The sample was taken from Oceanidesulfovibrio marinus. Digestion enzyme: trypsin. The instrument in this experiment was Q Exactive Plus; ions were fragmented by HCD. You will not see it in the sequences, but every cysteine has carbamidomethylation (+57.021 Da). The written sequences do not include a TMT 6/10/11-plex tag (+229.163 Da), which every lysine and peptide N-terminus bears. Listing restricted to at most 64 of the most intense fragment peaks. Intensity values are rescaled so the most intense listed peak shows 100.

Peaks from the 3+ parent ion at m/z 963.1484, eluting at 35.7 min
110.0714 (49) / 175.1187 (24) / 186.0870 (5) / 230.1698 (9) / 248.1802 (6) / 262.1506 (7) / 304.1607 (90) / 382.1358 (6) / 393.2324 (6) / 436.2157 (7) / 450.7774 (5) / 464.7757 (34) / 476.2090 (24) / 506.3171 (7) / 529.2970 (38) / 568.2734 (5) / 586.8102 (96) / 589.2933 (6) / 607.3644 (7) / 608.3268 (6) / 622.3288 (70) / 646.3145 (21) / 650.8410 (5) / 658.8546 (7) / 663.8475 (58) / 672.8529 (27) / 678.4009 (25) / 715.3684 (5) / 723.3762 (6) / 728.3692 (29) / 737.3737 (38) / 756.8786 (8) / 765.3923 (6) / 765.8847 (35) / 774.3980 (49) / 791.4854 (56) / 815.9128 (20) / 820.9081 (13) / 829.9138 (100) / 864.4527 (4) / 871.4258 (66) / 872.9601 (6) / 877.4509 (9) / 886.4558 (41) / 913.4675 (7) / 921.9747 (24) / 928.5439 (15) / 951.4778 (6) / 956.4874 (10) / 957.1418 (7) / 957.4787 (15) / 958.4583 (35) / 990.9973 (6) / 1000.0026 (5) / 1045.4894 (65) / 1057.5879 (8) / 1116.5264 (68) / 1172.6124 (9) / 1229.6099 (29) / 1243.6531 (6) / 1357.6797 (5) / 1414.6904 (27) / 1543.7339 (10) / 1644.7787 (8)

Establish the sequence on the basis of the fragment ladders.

At charge 3+, a precursor m/z of 963.1484 gives a neutral mass of 2886.423 Da.

y ions in order from the C-terminus, measured from water plus a proton (19.018):
y1 175.1187: +156.1009 = R
y2 304.1607: +129.0420 = E
y4 476.2090: +172.0483 = maybe D + G; order not shown
y5 589.2933: +113.0843 = L/I
y6 646.3145: +57.0212 = G
y8 871.4258: +225.1113 = maybe P + Q; order not shown
y9 958.4583: +87.0325 = S
y10 1045.4894: +87.0311 = S
y11 1116.5264: +71.0370 = A
y12 1229.6099: +113.0835 = L/I
y13 1357.6797: +128.0698 = Q
y14 1414.6904: +57.0107 = G
y15 1543.7339: +129.0435 = E
y16 1644.7787: +101.0448 = T
Beyond the last y ion, up to the whole peptide (MH+): 1242.65 = a gap, left open

b-ion ladder, read starting at the N-terminus, from a single proton (1.007):
b1 393.2324: +392.2251 = Y with the terminal +229.16
b2 506.3171: +113.0847 = L/I
b3 607.3644: +101.0473 = T
b4 678.4009: +71.0365 = A
b5 791.4854: +113.0845 = L/I
b6 928.5439: +137.0585 = H
b7 1057.5879: +129.0440 = E
b8 1172.6124: +115.0245 = D
b9 1243.6531: +71.0407 = A

Result: YLTALHEDATEGQLASS[225.1113]GL[172.0483]ER, incomplete where a mass is shown. Any L could be I.

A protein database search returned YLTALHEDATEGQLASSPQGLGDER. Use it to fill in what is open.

225.1113 = PQ (calculated 225.111)
172.0483 = GD (calculated 172.048)
Peptide mass: 2886.420 Da (calculated).

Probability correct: 99%
Fragment ions: immonium H at 110.0714; y1 at 175.1187; internal GQ at 186.0870; cleaved tag at 230.1698; y2 at 304.1607; internal HED at 382.1358; b1 at 393.2324; y8²⁺ at 436.2157; b6²⁺ at 464.7757; y4 at 476.2090; b2 at 506.3171; b7²⁺ at 529.2970; internal PQGLGD at 568.2734; b8²⁺ at 586.8102; y5 at 589.2933; b3 at 607.3644; b9²⁺ at 622.3288; y6 at 646.3145; b10-H2O²⁺ at 663.8475; b10²⁺ at 672.8529; b4 at 678.4009; b11-H2O²⁺ at 728.3692; b11²⁺ at 737.3737; b12-H2O²⁺ at 756.8786; b12²⁺ at 765.8847; b5 at 791.4854; b13-H2O²⁺ at 820.9081; b13²⁺ at 829.9138; y8 at 871.4258; b14-H2O²⁺ at 877.4509; b14²⁺ at 886.4558; b15-NH3²⁺ at 913.4675; b15²⁺ at 921.9747; b6 at 928.5439; b16-H2O²⁺ at 956.4874; precursor-H2O³⁺ at 957.1418; precursor-NH3³⁺ at 957.4787; y9 at 958.4583; b17-H2O²⁺ at 1000.0026; y10 at 1045.4894; b7 at 1057.5879; y11 at 1116.5264; b8 at 1172.6124; y12 at 1229.6099; b9 at 1243.6531; y13 at 1357.6797; y14 at 1414.6904; y15 at 1543.7339; y16 at 1644.7787